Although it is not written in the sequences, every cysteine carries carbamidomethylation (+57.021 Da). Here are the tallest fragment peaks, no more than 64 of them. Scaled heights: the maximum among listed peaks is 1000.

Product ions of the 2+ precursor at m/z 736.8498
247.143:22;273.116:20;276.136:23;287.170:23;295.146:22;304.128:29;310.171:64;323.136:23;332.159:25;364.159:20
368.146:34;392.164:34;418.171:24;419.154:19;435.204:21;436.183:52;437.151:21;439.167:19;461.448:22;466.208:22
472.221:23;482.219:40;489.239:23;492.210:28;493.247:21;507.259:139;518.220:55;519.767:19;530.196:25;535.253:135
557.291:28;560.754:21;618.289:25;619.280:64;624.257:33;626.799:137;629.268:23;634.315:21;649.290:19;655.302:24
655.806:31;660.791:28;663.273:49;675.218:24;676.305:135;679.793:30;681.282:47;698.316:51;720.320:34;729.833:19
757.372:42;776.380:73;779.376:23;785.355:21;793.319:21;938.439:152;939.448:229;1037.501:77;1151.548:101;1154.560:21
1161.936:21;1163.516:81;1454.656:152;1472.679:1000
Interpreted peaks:
b3-H2O 304.128
y2 310.171
b4-H2O 418.171
b4-NH3 419.154
b4 436.183
y4 482.219
a5 507.259
b5-NH3 518.220
b5 535.253
y11-NH3(2+) 618.289
y5 619.280
y11(2+) 626.799
y12(2+) 655.302
y12(2+) iso1 655.806
y6 676.305
b6-NH3 681.282
b6 698.316
y7-H2O 757.372
b7-H2O 779.376
y8 938.439
y9 1037.501
y10 1151.548
b11 1163.516
precursor 1472.679
Candidate sequences:
1. YGTNVYVGHGDYK: 0.90
Elemental formula: C67H93N17O21 | Theoretical neutral mass: 1471.6732 Da | Share of listed intensity explained: 65% | Bond coverage: 10 of 12 | Protein: Uncharacterized lipoprotein YddW, UPF0748 family (SAMN05444388_102369, A0A1M5J3A6) | Protein positions: 320-332 | Taxon: Flavobacterium johnsoniae

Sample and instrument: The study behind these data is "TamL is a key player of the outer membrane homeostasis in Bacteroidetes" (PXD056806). The sample originates from Flavobacterium johnsoniae. Digested with trypsin. Measurements were performed with timsTOF Pro as the instrument.